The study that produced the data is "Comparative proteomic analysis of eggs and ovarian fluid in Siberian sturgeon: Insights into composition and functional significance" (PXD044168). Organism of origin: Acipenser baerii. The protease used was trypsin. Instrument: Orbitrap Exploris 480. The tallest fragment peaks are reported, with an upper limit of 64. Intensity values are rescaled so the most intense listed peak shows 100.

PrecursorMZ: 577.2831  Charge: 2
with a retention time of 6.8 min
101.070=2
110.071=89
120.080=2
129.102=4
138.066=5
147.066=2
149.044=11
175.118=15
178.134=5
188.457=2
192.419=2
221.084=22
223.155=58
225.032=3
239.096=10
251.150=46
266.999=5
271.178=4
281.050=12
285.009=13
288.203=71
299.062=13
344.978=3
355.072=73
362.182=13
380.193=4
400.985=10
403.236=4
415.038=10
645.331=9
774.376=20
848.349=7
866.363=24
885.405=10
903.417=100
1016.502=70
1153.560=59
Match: HLEENQDIR (99%)
Theoretical neutral mass: 1152.5523 Da | Explained intensity: 74% | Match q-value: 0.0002
What each peak is:
101.070=2 Q immonium
110.071=89 H immonium
120.080=2 ?
129.102=4 ?
138.066=5 ?
147.066=2 ?
149.044=11 ?
175.118=15 y1+
178.134=5 ?
188.457=2 ?
192.419=2 ?
221.084=22 ?
223.155=58 a2+
225.032=3 ?
239.096=10 ?
251.150=46 b2+
266.999=5 ?
271.178=4 y2-NH3+
281.050=12 ?
285.009=13 ?
288.203=71 y2+
299.062=13 ?
344.978=3 ?
355.072=73 ?
362.182=13 b3-H2O+
380.193=4 b3+
400.985=10 ?
403.236=4 ?
415.038=10 ?
645.331=9 y5+
774.376=20 y6+
848.349=7 b7-H2O+
866.363=24 b7+
885.405=10 y7-H2O+
903.417=100 y7+
1016.502=70 y8+
1153.560=59 precursor+